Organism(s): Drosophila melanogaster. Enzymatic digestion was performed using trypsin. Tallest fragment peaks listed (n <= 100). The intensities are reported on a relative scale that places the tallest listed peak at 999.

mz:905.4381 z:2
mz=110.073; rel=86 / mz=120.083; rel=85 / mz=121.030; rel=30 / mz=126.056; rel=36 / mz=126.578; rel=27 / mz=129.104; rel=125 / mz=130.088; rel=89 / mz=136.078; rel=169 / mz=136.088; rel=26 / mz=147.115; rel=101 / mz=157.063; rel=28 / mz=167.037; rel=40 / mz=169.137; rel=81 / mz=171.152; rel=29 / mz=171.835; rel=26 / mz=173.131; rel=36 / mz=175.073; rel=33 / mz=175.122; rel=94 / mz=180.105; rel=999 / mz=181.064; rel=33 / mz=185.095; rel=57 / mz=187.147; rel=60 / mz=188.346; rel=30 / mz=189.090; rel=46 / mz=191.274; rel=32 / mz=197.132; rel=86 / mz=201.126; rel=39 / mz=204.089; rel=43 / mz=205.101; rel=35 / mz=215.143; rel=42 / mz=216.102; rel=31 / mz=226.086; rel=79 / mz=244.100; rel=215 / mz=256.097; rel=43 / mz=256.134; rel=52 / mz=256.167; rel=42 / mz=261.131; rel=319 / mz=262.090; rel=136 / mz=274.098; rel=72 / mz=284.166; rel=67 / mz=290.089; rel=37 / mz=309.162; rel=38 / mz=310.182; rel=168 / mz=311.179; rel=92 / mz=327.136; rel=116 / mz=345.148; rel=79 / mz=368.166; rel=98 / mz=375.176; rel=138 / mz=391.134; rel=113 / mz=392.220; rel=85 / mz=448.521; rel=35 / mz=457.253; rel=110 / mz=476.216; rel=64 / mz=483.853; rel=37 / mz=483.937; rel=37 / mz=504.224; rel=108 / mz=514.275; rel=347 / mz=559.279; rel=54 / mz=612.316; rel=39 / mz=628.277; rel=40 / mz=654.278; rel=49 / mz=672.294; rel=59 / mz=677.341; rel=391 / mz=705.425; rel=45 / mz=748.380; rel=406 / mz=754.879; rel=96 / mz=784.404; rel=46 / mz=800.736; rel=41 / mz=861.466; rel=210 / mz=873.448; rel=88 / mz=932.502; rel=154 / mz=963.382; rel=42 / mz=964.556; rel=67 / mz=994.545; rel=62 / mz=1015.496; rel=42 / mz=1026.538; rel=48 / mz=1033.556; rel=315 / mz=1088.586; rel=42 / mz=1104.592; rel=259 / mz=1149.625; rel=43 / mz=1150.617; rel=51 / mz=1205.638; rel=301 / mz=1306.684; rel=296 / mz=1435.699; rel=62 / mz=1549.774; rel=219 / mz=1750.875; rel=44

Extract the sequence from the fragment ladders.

A precursor at m/z 905.4381 with charge 2+ means a neutral mass of 1808.862 Da.

y ions, from the C-terminus, starting at water plus a proton (19.018):
y1 147.115: +128.097 = K
y2 310.182: +163.067 = Y
y3 457.253: +147.071 = F
y4 514.275: +57.022 = G
y5 677.341: +163.066 = Y
y6 748.380: +71.039 = A
y7 861.466: +113.086 = L/I
y8 932.502: +71.036 = A
y9 1033.556: +101.054 = T
y10 1104.592: +71.036 = A
y11 1205.638: +101.046 = T
y12 1306.684: +101.046 = T
y14 1549.774: +243.090 = perhaps D + Q, or E + N, or G + W (order unknown)
From the final y ion to the whole peptide (MH+): 260.09 = perhaps E + M (order unknown)

b ions: N-terminus first, starting mass one proton (1.007):
b2 261.131: +260.124 = perhaps L/I + M(+15.99), or P + Y (order unknown)
b3 375.176: +114.045 = N
b4 504.224: +129.048 = E

Combined: {260.124}NETTATALAYGFYK. These steps give only the mass of each gap. Each L may be isoleucine.

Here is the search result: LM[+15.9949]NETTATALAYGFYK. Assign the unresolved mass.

The gap of 260.124 is LM[+15.9949], calculated 260.119.
The whole peptide comes to 1808.865 Da, against 1808.862 measured.

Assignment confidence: very high
Interpreted peaks: {"y6": 748.380, "y5": 677.341, "y4": 514.275, "b2": 261.131, "y9": 1033.556, "y11": 1205.638, "y12": 1306.684, "y10": 1104.592, "y14": 1549.774, "y7": 861.466, "immonium Y": 136.078, "y2": 310.182, "y8": 932.502, "b3": 375.176, "int(M[+15.9949]N)": 262.090, "y1-H2O": 129.104, "int(NET-H2O)": 327.136, "int(M[+15.9949]NE)": 391.134, "y3": 457.253, "b4": 504.224, "y1": 147.115, "int(YGF)": 368.166, "b3-CH4SO": 311.179, "y1-NH3": 130.088, "b2-CH4SO": 197.132, "immonium F": 120.083, "int(NET)": 345.148, "int(GF)": 205.101}